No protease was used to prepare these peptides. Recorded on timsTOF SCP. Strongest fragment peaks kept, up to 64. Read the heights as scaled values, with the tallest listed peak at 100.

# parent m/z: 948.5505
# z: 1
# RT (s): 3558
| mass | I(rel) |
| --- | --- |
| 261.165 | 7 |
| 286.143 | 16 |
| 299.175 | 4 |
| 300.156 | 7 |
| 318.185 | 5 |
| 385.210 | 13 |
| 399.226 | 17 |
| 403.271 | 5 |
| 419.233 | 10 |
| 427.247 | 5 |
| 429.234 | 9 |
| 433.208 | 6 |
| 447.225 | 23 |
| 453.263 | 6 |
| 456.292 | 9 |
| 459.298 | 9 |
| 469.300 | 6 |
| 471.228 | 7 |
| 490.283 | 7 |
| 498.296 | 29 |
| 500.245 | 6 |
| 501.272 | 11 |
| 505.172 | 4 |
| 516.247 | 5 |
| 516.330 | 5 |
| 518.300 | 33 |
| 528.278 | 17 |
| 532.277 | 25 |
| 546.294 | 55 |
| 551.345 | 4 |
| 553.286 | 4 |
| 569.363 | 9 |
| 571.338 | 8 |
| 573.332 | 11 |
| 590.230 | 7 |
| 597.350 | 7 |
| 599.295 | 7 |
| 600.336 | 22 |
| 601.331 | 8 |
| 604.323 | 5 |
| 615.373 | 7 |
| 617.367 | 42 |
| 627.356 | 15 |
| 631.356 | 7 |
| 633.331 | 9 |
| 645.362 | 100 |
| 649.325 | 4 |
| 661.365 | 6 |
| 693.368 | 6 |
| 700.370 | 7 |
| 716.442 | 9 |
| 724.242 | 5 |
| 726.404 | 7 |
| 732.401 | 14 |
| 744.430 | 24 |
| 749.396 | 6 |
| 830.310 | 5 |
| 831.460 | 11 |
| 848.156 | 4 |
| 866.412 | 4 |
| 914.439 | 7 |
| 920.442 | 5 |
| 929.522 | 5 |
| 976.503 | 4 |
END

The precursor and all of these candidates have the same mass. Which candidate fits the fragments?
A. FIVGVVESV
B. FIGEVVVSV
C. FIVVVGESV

The answer is B.

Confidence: 99%
Fragment ions:
645.362  b6
546.294  b5
617.367  a6
518.300  a5
744.430  b7
447.225  b4
399.226  int(IGEV)
528.278  b5-H2O
286.143  int(GEV)
627.356  b6-H2O
385.210  int(GEVV)
831.460  b8
419.233  a4
716.442  a7
261.165  b2
631.356  y6
726.404  b7-H2O
300.156  int(IGE)
318.185  b3